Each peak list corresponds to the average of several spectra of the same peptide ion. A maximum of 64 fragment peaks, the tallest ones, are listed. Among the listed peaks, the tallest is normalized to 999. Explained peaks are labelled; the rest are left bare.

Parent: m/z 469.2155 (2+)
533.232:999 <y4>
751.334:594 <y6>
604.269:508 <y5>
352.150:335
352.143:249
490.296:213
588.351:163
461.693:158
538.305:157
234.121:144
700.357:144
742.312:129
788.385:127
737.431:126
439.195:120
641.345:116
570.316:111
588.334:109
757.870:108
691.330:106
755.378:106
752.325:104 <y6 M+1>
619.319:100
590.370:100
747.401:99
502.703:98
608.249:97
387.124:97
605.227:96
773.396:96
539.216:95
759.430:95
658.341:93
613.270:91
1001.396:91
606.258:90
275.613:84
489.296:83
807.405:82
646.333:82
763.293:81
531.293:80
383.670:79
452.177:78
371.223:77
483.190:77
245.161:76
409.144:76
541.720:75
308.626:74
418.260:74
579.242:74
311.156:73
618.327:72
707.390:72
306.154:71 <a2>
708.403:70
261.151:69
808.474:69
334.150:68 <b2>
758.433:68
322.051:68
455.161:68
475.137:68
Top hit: WFAPC[+57.0215]EK (confidence 0.98)
Mods: carbamidomethylation on C5; Elemental formula: C44H60N10O11S; Calculated monoisotopic mass: 936.4164 Da; Residues the ladder does not order: P4-K7

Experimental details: The sample originates from Zea mays. Fragmented by CID.